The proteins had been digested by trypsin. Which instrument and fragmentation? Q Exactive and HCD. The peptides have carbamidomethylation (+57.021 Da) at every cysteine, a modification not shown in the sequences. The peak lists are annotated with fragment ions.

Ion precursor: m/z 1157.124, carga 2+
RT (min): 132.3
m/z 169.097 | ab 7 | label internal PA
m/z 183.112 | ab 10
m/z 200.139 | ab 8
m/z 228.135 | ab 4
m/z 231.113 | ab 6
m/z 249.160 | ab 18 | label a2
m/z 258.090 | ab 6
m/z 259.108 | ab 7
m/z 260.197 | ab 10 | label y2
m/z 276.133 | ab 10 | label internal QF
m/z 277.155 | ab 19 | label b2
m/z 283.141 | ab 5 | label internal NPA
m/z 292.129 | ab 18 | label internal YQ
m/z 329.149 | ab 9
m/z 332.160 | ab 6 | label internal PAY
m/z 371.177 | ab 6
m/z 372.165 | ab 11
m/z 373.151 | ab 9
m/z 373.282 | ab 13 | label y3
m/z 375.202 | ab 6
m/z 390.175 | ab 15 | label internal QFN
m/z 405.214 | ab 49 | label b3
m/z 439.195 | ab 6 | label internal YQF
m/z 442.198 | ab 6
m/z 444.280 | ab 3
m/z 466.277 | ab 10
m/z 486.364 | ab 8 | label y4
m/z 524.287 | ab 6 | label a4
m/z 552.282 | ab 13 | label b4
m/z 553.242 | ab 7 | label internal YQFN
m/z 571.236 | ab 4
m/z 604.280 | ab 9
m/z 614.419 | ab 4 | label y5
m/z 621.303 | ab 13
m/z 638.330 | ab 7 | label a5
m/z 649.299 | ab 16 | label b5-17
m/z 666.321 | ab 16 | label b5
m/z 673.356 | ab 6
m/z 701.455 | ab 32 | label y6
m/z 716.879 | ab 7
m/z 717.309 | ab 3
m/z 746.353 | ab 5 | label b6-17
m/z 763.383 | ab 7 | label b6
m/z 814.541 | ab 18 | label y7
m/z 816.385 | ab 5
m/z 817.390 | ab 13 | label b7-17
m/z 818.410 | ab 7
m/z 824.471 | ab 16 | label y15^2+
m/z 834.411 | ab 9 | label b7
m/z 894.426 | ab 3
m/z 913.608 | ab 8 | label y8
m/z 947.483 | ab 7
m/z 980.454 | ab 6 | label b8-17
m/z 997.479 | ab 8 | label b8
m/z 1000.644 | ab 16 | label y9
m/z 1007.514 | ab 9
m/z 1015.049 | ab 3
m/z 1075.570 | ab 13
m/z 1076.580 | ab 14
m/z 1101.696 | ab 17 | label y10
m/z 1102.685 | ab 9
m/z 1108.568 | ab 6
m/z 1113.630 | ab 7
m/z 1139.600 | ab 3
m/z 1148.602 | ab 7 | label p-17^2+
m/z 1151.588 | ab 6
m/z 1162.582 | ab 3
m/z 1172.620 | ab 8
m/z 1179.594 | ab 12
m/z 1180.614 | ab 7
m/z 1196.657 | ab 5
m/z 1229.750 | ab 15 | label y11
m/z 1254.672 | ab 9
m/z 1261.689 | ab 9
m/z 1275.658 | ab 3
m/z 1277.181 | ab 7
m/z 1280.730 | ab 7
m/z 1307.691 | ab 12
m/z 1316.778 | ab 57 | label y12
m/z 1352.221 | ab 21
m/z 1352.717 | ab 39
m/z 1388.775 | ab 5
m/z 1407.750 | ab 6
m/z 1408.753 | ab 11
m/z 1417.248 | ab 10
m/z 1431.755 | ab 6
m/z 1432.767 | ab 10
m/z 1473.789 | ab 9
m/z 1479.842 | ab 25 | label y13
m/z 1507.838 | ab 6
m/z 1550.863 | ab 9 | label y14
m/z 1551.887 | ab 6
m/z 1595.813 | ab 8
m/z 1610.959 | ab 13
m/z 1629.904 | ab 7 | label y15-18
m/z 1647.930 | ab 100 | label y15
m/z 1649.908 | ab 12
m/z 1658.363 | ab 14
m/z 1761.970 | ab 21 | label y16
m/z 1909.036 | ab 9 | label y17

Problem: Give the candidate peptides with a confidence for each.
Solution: LYQFNPAYSQTSVISQILLK 99%

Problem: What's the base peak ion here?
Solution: The identity of the m/z 1647.930 peak is y15: the last 15 residues (PAYSQTSVISQILLK), charge 1+.

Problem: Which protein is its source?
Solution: Eukaryotic translation initiation factor 3 subunit K (v1g170558, A7SGZ5), residues 51 to 70; the same sequence is also encoded elsewhere (other genes: 1).

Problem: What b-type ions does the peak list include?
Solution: b2, b3, b4, b5, b6, b7 and b8.